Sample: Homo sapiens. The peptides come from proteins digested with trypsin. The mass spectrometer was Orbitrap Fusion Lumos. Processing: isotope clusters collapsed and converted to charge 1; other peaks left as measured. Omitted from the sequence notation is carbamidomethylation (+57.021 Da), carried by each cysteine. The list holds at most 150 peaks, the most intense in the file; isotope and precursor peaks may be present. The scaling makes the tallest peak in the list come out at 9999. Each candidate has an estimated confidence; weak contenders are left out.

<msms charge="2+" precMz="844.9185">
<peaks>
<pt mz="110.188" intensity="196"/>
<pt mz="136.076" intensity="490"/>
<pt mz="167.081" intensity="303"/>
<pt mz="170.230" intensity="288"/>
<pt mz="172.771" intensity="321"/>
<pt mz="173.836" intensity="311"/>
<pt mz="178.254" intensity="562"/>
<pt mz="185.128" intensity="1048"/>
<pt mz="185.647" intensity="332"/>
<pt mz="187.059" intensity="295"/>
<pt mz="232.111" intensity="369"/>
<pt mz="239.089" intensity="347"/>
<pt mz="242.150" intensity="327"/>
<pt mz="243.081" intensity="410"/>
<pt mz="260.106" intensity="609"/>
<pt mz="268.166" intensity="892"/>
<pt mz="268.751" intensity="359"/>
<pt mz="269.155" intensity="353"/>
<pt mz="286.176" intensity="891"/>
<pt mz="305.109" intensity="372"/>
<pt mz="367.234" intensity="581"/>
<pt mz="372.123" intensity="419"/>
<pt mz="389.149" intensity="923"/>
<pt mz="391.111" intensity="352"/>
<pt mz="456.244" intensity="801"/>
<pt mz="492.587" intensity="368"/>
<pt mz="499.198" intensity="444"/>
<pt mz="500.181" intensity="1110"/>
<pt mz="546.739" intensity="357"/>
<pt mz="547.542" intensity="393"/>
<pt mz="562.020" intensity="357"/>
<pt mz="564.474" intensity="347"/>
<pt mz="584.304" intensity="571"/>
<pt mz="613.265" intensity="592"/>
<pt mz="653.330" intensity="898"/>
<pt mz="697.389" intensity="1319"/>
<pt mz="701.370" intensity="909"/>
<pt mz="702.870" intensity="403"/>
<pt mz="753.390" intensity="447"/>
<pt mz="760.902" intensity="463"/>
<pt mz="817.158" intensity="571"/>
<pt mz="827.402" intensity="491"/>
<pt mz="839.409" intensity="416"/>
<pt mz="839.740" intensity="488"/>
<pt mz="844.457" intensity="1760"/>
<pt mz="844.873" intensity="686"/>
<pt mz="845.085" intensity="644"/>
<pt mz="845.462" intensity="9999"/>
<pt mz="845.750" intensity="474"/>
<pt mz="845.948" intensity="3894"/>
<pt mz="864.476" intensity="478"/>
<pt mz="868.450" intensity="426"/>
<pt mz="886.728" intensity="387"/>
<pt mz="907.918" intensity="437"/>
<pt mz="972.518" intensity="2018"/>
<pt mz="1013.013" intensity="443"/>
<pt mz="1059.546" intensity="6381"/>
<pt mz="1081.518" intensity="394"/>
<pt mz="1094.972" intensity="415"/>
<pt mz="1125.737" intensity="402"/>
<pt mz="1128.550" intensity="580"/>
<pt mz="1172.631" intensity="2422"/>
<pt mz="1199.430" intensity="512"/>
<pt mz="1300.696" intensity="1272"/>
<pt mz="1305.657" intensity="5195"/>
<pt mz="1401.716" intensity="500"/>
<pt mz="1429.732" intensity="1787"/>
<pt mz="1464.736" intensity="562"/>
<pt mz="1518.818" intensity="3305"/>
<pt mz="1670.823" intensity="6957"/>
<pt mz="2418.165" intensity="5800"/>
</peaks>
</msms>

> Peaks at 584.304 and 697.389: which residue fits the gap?
Gap of 113.085 observed, consistent with residue mass 113.084 for leucine or isoleucine (L/I).

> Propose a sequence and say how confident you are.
{"QMEQISQFLQAAER(+10)": "confident"}

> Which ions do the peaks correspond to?
1059.546 y9+, 1172.631 y10+, 972.518 y8+, 1429.732 y12+, 697.389 y6+, 1300.696 y11+, 500.181 b4-NH3+, 185.128 y1+, 389.149 b3+, 456.244 y4+, 260.106 b2+, 613.265 b5-NH3+, 584.304 y5+, 499.198 b4-H2O+, 372.123 b3-NH3+, 243.081 b2-NH3+, 232.111 a2+

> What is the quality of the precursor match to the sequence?
Since the calculated m/z is 844.9186, the error works out to -0.2 ppm.

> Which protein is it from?
Transgelin-2 (TAGLN2, P37802), residues 89 to 102.

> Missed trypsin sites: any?
None.

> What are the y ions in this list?
y1, y4, y5, y6, y8, y9, y10, y11 and y12.